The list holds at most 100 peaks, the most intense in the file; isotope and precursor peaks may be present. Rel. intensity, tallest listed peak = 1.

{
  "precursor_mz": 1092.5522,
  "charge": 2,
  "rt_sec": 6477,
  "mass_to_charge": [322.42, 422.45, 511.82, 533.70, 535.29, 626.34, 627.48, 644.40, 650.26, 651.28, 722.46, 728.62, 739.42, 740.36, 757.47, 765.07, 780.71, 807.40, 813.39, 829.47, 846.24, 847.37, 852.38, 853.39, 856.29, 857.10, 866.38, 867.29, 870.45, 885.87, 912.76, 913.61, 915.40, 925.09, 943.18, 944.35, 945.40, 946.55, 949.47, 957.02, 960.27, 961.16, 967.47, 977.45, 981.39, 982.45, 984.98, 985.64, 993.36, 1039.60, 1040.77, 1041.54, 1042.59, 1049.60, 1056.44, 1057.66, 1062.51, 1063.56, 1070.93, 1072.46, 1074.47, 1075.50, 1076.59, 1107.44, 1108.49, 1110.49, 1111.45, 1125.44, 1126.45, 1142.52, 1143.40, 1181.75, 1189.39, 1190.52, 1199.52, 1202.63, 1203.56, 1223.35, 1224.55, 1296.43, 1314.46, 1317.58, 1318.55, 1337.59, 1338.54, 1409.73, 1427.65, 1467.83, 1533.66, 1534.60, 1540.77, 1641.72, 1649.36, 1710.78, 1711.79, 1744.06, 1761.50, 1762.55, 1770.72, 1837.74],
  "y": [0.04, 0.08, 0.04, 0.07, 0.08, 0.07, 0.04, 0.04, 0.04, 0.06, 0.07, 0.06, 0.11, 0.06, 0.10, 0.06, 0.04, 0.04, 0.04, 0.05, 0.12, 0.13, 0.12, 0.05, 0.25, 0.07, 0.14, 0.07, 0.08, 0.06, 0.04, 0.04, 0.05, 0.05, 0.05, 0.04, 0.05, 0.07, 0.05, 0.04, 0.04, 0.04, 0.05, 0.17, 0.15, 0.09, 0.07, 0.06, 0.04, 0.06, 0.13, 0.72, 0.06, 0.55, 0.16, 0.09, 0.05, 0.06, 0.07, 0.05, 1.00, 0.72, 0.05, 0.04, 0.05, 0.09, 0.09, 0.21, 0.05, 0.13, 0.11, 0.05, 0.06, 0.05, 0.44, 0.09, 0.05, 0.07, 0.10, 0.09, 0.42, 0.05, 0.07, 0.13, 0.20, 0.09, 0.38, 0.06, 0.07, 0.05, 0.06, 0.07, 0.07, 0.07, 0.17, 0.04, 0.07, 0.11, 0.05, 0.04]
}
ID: INDAETIIDGTPSELFDTVK[Label:13C(6)] (confident, 99%)
Mods: a heavy SILAC label on K20
Formula: C89[13C]6H152N22O36
Precursor error: -1.9 ppm
Cleavages seen: 8 of 19
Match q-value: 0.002
Observed mass: 2183.090 Da
Peak assignments: y9 at 1041.54, y11 at 1199.52, y12 at 1314.46, y13 at 1427.65, b11-H2O at 1125.44, y10 at 1142.52, b8-H2O at 852.38, b7-H2O at 739.42, b7 at 757.47, y13-H2O at 1409.73, b8 at 870.45, b6-H2O at 626.34, y15 at 1641.72, y9 iso1 at 1042.59, y16++ at 885.87, y14 at 1540.77, b9-H2O at 967.47

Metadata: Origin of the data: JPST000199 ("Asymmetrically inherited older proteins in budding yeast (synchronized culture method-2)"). In terms of species, the sample is from Saccharomyces cerevisiae. The study seeks yeast proteins whose older copies are preferentially retained by mother cells at division, which may contribute to replicative aging. Virgin G1 cells were grown through one synchronized cycle while newly synthesized proteins were labelled with stable-isotope amino acids; mother and daughter cells were then separated and their proteomes analysed in three datasets, each fractionated. Sample details: run type: fraction series; material: mother cells; time: one synchronized cell cycle from virgin G1 cells; fraction: 1. Protease for the digest: trypsin. Spectra were acquired on LTQ Orbitrap. Low-resolution MS/MS; allow 0.5 m/z on fragment masses.